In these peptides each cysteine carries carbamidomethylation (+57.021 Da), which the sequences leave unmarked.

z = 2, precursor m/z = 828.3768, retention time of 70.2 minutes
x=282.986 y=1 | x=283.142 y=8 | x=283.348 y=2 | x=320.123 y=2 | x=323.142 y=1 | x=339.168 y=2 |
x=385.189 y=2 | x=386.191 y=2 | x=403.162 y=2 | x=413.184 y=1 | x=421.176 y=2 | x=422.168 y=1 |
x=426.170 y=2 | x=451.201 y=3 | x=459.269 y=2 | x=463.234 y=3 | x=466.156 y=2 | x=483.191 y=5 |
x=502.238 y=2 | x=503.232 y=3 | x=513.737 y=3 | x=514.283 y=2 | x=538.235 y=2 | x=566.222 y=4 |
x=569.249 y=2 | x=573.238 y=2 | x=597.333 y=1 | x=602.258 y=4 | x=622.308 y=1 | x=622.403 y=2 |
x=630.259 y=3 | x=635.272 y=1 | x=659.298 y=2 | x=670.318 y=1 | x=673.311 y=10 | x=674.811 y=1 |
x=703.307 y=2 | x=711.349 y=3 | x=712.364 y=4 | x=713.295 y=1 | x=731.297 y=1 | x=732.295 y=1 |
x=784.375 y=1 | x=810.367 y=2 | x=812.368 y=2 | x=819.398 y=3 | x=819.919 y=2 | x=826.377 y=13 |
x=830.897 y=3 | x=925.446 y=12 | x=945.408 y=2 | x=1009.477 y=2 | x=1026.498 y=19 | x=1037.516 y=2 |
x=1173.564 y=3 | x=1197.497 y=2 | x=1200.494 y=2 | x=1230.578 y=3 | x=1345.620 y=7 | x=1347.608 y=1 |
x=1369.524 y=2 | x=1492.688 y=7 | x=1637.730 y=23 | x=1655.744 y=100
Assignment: YFDGFTVDDHGNIR
Confidence: 0.99
Modified residues: none; Mass error: +0.9 ppm; Cleavages seen: 9 of 13; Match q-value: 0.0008; Measured neutral mass: 1654.739 Da; Order not fixed by the main ion series: D9-H10, G11-R14
Peak identities: y4+ = 459.27; y6+ = 711.35; y7+ = 826.38; y8+ = 925.45; y8++ = 463.23; y9+ = 1026.50; y10+ = 1173.56; y11+ = 1230.58; y12+ = 1345.62; y12++ = 673.31; y13+ = 1492.69; b3+ = 426.17; b4+ = 483.19; b5+ = 630.26; b6+ = 731.30; b8+ = 945.41; b10+ = 1197.50; y9-NH3+ = 1009.48; b6-H2O+ = 713.30; b7-H2O+ = 812.37; a2+ = 283.14; a6+ = 703.31; precursor+ = 1655.74; internal-FDG = 320.12; internal-DGFT = 421.18

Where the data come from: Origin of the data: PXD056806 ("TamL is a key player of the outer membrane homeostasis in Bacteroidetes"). Sample species: Flavobacterium johnsoniae. The sample: medium: CYE medium. Proteolysis was carried out with trypsin. The experiment used timsTOF Pro as its mass spectrometer.